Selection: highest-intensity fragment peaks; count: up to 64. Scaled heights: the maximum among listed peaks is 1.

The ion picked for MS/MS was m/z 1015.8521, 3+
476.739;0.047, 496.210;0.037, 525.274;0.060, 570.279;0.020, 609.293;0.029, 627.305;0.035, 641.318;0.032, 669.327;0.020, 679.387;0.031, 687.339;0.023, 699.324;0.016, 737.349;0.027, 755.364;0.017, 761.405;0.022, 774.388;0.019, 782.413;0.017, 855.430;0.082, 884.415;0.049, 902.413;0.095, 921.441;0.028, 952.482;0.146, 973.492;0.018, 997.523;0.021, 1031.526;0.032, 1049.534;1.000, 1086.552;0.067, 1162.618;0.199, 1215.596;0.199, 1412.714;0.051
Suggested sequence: EGPETIGAFIAEPVMGAGGVIPPPATYFEK
Estimated probability: 0.90
Error: +4.6 ppm
Bonds covered: 9 of 29
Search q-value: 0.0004
Precursor neutral mass: 3044.534 Da
Order not fixed by the main ion series: E1-I6, G7-A8, F9-A11, P13-V20, P24-A25, T26-K30
Interpreted peaks:
476.739;0.047 (y8^2+), 496.210;0.037 (b5-H2O), 525.274;0.060 (y9^2+), 570.279;0.020 (unknown), 609.293;0.029 (b6-H2O), 627.305;0.035 (b6), 641.318;0.032 (unknown), 669.327;0.020 (y5-H2O), 679.387;0.031 (unknown), 687.339;0.023 (y5), 699.324;0.016 (unknown), 737.349;0.027 (b8-H2O), 755.364;0.017 (b8), 761.405;0.022 (unknown), 774.388;0.019 (unknown), 782.413;0.017 (unknown), 855.430;0.082 (y7), 884.415;0.049 (b9-H2O), 902.413;0.095 (unknown), 921.441;0.028 (unknown), 952.482;0.146 (y8), 973.492;0.018 (unknown), 997.523;0.021 (unknown), 1031.526;0.032 (y9-H2O), 1049.534;1.000 (y9), 1086.552;0.067 (b11), 1162.618;0.199 (y10), 1215.596;0.199 (b12), 1412.714;0.051 (unknown)

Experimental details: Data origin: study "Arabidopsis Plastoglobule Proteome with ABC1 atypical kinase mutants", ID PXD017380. organism=Arabidopsis thaliana. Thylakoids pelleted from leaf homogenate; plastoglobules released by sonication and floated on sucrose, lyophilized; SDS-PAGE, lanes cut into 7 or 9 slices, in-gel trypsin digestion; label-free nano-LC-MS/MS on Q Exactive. Sample details: strain: Col-0; time: 2.5 weeks growth; medium: soil, 16 hour photoperiod. Digestion of the proteins employed trypsin. Measured on Q Exactive.